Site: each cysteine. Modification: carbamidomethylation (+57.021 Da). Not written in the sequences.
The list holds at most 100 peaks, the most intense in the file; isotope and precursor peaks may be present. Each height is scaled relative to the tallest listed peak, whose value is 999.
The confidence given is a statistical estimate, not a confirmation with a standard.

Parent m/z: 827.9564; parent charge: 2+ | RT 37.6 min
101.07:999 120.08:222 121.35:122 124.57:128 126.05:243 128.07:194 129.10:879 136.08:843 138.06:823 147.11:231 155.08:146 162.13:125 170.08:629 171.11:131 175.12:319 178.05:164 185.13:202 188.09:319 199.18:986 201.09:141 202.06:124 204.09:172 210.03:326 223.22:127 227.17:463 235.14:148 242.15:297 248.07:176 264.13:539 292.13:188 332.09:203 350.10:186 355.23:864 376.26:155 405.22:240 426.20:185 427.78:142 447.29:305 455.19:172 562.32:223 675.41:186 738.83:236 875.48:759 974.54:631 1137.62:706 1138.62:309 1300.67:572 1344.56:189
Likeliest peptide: ILQYYVAELDATKK
Chance of being right: 99%
Calculated monoisotopic mass: 1653.8978 Da | Precursor error: +0.3 ppm | Explained intensity: 66% | Bond coverage: 10 of 13 | Protein match: Dynein axonemal heavy chain 8 (DNAH8, Q96JB1) | Location: 483-496 | Stretches of unproven order: A7-E8, T12-K13
Identified fragments:
- y1 +K, 147.11
- y3 +TK, 376.26
- y4 +A, 447.29
- y5 +D, 562.32
- y6 +L, 675.41
- y8 +AE, 875.48
- y9 +V, 974.54
- y10 +Y, 1137.62
- y11 +Y, 1300.67
- b2 +IL, 227.17
- b3 +Q, 355.23
- y1-18, 129.10
- a2, 199.18
- internal VA, 171.11
- internal AE, 201.09
- internal LQ, 242.15
- internal QY-28, 264.13
- internal QY, 292.13
- internal LQY, 405.22
- internal YYV, 426.20
- internal QYY, 455.19
- Imm-Q, 101.07
- Imm-Y, 136.08
- y10 M+1, 1138.62

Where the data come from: Organism: Homo sapiens. The proteins had been digested by trypsin. Tandem mass spectra were obtained by HCD.